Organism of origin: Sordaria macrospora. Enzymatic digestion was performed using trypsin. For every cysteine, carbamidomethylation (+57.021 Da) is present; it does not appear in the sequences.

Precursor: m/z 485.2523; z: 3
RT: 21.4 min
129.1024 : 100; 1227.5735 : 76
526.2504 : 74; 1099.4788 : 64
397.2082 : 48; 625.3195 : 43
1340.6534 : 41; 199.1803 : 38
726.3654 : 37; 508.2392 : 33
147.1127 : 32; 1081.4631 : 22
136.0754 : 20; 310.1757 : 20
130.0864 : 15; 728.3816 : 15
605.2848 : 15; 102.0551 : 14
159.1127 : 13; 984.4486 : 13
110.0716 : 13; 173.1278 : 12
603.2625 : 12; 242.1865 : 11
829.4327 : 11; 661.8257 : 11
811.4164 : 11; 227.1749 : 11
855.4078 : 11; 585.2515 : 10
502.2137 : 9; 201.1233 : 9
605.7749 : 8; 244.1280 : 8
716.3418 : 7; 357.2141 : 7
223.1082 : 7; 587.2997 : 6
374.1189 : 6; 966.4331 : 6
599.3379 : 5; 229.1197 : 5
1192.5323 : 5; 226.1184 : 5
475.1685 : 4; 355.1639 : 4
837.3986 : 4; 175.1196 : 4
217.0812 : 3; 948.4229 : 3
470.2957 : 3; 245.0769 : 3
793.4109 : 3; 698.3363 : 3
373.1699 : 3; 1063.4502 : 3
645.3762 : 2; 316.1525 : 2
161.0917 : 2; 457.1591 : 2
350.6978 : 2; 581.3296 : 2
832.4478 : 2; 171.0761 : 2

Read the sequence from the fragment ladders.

For the precursor at m/z 485.2523 in charge state 3+, the neutral mass is 1452.735 Da.

y series | from C-terminus | start H2O + H+ (19.018):
y1 147.1127: +128.0949 = K
y2 310.1757: +163.0630 = Y
y3 397.2082: +87.0325 = S
y4 526.2504: +129.0422 = E
y5 625.3195: +99.0691 = V
y6 726.3654: +101.0459 = T
y7 855.4078: +129.0424 = E
y8 984.4486: +129.0408 = E
y9 1099.4788: +115.0302 = D
y10 1227.5735: +128.0947 = K
y11 1340.6534: +113.0799 = L/I
Between the last y ion and the whole peptide (MH+): 113.09 = L/I

Starting from a proton (1.007), the b series reads from the N-terminus:
b2 227.1749: +226.1676 = maybe L/I + L/I
b4 470.2957: +243.1208 = a gap that may be D + K, or R + S (this step gives no order)
b5 599.3379: +129.0422 = E
b6 728.3816: +129.0437 = E
b7 829.4327: +101.0511 = T

So the match is ILKDEETVESYK, and its mass works out to 1452.735 Da. The ladders do not distinguish L from I.

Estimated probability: 0.99
Interpreted peaks: Imm-E (102.0551), y1-H2O (129.1024), y1-NH3 (130.0864), Imm-Y (136.0754), y1 (147.1127), internal TV-CO (173.1278), a2 (199.1803), internal TV (201.1233), internal ES (217.0812), b2 (227.1749), internal VE (229.1197), internal LK (242.1865), internal KD (244.1280), internal DE (245.0769), y2 (310.1757), internal VES (316.1525), internal LKD (357.2141), internal KDE (373.1699), internal DEE (374.1189), y3 (397.2082), b4 (470.2957), internal DEET (475.1685), internal KDEE (502.2137), y4-H2O (508.2392), y4 (526.2504), b5-H2O (581.3296), b5 (599.3379), y10-H2O++ (605.2848), y10-NH3++ (605.7749), y5 (625.3195), y11-H2O++ (661.8257), y6 (726.3654), b6 (728.3816), b7-H2O (811.4164), b7 (829.4327), y7-H2O (837.3986), y7 (855.4078), y8-H2O (966.4331), y8 (984.4486), y9-H2O (1081.4631), y9 (1099.4788), y10 (1227.5735), y11 (1340.6534)